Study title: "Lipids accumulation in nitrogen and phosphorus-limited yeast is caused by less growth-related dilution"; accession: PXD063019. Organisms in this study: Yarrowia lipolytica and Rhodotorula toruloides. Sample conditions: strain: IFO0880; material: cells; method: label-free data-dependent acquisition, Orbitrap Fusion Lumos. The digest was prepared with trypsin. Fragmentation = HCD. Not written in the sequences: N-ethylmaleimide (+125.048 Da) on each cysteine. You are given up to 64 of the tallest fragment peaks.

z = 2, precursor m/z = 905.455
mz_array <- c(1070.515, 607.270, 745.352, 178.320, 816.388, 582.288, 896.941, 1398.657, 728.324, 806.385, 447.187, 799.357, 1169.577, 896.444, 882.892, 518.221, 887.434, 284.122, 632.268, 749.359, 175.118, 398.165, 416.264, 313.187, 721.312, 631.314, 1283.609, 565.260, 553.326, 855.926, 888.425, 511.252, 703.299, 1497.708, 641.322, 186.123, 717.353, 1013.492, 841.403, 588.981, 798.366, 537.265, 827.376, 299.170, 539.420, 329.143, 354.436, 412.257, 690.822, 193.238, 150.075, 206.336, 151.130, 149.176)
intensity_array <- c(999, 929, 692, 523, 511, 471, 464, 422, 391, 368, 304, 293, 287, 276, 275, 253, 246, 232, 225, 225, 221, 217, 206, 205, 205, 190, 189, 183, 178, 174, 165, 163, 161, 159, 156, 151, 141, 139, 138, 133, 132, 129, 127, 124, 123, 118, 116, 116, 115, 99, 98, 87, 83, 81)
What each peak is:
y1 +R: 175.118
y3 +QI: 416.264
y4 +H: 553.326
y8: 1013.492
y9 +G: 1070.515
y10 +V: 1169.577
y11 +N: 1283.609
y12 +D: 1398.657
y13 +V: 1497.708
y13++: 749.359
y14++ +N: 806.385
y15++ +V: 855.926
b3 +VVN: 313.187
b4 +V: 412.257
b6 +DN: 641.322
y12-H2O++: 690.822
parent-H2O++: 896.444
parent-NH3++: 896.941
int(NVD): 329.143
Best candidate: VVNVDNVGSNQMHQIR, 99%
Modified residues: none | Formula: C74H124N26O25S | Backbone bonds with an ion: 11 of 15 | Observed mass: 1808.895 Da | Termini: one end was not made by the enzyme | Order taken from the database: S9-M12, Q14-I15